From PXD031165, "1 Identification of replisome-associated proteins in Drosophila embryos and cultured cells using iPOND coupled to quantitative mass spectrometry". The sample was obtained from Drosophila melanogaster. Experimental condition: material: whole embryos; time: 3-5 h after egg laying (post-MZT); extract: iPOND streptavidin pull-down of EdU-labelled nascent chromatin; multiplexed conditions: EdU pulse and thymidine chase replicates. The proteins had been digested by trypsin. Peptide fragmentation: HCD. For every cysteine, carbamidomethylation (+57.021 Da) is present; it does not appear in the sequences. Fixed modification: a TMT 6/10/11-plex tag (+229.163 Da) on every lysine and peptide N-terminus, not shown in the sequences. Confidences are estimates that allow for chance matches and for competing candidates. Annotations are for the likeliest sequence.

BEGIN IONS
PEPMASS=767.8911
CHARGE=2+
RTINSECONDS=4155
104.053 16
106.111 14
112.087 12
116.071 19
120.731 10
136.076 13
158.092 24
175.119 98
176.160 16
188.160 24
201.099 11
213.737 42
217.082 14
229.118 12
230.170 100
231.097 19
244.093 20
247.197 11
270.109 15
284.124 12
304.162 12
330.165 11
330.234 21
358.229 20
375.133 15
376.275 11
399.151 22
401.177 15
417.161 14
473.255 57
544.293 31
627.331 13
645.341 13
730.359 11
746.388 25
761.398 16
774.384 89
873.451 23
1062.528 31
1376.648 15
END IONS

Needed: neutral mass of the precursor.
The expression (m/z − 1.00728) × 2 evaluates to 1533.768 Da.

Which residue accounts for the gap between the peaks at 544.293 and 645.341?
Taking the difference yields 101.048, in agreement with threonine (T), residue mass 101.048.

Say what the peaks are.
y1 +R (175.119); y2 +E (304.162); y6 (761.398); y9 +ATE (1062.528); b1 +Q (358.229); b2 +D (473.255); b3 +A (544.293); b4 +T (645.341); b5 +E (774.384); b6 +V (873.451); y1-NH3 (158.092); y3-NH3 (401.177); b4-H2O (627.331); a1 (330.234); a5 (746.388); internal EV (229.118); internal TE (231.097); internal NE (244.093); internal TEV (330.165); internal MNE (375.133); internal DATE (417.161); Imm-M (104.053); Imm-R-NH3 (112.087); tag ion (230.170)

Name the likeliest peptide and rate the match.
1. QDATEVLMNER	secure

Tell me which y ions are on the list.
y1, y2, y6 and y9.

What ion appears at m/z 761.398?
It is y6 at m/z 761.398: the last 6 residues (VLMNER), charge 1+.

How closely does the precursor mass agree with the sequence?
+1.1 ppm, based on a calculated m/z of 767.8903.